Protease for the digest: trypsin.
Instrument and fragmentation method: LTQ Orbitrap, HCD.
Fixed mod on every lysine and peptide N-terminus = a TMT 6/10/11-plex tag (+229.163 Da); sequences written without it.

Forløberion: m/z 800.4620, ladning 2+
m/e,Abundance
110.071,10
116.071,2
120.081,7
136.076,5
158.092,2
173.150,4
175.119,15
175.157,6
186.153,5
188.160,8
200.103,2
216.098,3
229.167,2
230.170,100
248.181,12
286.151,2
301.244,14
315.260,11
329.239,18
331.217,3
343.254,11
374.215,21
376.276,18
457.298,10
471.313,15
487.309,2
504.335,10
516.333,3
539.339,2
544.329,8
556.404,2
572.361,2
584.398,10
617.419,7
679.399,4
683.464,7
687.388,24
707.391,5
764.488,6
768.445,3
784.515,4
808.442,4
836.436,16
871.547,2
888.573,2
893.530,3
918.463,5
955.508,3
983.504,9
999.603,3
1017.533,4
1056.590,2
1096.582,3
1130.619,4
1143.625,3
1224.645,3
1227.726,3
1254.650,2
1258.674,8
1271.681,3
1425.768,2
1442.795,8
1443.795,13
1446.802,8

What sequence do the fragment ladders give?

The 2+ precursor at m/z 800.4620 corresponds to a neutral mass of 1598.909 Da.

Stepping through the y ions from the C-terminus, beginning from water plus a proton (19.018):
y1 376.276: +357.258 = K(+229.16)
y2 504.335: +128.059 = Q
y3 617.419: +113.084 = L/I
y4 764.488: +147.069 = F
y5 893.530: +129.042 = E
y6 1056.590: +163.060 = Y
y7 1143.625: +87.035 = S
y8 1271.681: +128.056 = Q
Whole peptide (MH+) minus the last y ion: 328.24 = V with the terminal +229.16

The b ions, taken from the N-terminus, build up from a proton (1.007):
b1 329.239: +328.232 = V with the terminal +229.16
b2 457.298: +128.059 = Q
b3 544.329: +87.031 = S
b4 707.391: +163.062 = Y
b5 836.436: +129.045 = E
b6 983.504: +147.068 = F
b7 1096.582: +113.078 = L/I
b8 1224.645: +128.063 = Q
MH+ less water exceeds the last b ion by 357.26, corresponding to K(+229.16)

The peptide comes out as VQSYEFLQK, calculated mass 1598.907 Da. Caveat: nothing in these steps tells L from I.

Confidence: 99%
Annotated peaks: 120.081 [imm F]; 136.076 [imm Y]; 230.170 [intact tag]; 301.244 [a(1)]; 329.239 [b(1)]; 376.276 [y(1)]; 457.298 [b(2)]; 487.309 [y(2)-17]; 504.335 [y(2)]; 516.333 [a(3)]; 544.329 [b(3)]; 617.419 [y(3)]; 679.399 [a(4)]; 707.391 [b(4)]; 764.488 [y(4)]; 808.442 [a(5)]; 836.436 [b(5)]; 893.530 [y(5)]; 955.508 [a(6)]; 983.504 [b(6)]; 1056.590 [y(6)]; 1096.582 [b(7)]; 1143.625 [y(7)]; 1224.645 [b(8)]; 1254.650 [y(8)-17]; 1271.681 [y(8)]